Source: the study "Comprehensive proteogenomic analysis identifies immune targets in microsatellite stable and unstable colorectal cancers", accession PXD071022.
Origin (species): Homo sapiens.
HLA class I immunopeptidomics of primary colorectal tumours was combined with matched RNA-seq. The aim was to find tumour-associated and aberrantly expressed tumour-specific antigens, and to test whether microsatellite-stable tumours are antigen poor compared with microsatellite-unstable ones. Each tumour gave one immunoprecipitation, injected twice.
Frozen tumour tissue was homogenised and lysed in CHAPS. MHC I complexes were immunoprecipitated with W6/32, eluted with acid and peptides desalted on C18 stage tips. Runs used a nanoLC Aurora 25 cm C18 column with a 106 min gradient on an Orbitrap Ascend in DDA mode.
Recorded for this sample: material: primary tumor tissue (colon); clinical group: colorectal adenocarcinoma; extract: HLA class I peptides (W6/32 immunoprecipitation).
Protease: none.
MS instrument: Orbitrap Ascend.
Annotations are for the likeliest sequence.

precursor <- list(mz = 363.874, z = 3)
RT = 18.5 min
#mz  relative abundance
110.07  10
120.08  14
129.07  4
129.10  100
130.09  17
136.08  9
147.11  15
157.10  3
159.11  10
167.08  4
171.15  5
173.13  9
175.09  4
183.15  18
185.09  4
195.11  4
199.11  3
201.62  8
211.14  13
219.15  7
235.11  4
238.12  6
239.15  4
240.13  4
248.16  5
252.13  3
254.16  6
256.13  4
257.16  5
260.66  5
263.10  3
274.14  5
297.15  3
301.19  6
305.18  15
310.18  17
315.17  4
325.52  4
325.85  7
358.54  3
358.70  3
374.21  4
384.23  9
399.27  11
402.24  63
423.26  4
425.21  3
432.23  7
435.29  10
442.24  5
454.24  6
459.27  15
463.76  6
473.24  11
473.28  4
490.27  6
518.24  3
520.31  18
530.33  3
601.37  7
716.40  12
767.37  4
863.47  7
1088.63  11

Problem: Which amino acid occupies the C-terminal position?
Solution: K, lysine.

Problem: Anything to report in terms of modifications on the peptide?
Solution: Negative.

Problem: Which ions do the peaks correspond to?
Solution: 120.08: b2-H2O++, 129.10: y1-H2O, 130.09: y1-NH3, 136.08: imm. Y, 147.11: y1, 239.15: b2-H2O, 240.13: b2-NH3, 257.16: b2, 260.66: y4++, 310.18: y2, 423.26: y3, 425.21: b4-NH3, 442.24: b4, 520.31: y4

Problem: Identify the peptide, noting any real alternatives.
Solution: KQQGQPLYK
Estimated confidence: confident
Further peaks fit a co-eluting peptide: KVFDAKPSAK [z=3] - 305.18: y3, 402.24: y4, 490.27: b4, 530.33: y5, 601.37: y6, 716.40: y7, 863.47: y8